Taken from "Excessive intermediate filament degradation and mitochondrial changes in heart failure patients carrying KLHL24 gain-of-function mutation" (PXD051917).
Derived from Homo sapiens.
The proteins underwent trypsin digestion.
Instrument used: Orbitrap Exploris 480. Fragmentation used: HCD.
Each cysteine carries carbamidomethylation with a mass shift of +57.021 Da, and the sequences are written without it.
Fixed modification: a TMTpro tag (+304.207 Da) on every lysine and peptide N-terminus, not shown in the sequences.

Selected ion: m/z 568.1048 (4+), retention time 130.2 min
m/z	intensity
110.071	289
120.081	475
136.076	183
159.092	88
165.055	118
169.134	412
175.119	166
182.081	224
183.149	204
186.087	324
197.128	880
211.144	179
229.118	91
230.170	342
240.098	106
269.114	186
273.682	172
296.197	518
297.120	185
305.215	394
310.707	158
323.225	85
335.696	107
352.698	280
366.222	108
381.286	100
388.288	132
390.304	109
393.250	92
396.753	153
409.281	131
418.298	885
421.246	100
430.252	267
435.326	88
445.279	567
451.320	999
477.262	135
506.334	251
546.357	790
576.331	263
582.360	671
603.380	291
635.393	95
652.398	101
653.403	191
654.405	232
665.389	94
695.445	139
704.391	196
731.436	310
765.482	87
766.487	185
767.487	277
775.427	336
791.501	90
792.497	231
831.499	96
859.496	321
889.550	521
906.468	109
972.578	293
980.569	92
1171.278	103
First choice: LQGQQLPVVLPPIMK
Confidence: 0.99
PTMs: only the fixed ones | Error: +0.5 ppm | Matched intensity: 47% | Bonds covered: 11 of 14 | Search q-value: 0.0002 | Protein: Intersectin-2 (ITSN2, Q9NZM3) | Residues: 90-104 | Organism: Homo sapiens
Peak labels:
* 296.197 = internal PVV
* 305.215 = whole tag
* 390.304 = a1
* 396.753 = y4²⁺
* 409.281 = internal LPVV
* 418.298 = b1
* 445.279 = y5²⁺
* 451.320 = y1
* 506.334 = internal PVVLP
* 546.357 = b2
* 582.360 = y2
* 603.380 = b3
* 695.445 = y3
* 731.436 = b4
* 792.497 = y4
* 831.499 = a5
* 859.496 = b5
* 889.550 = y5
* 972.578 = b6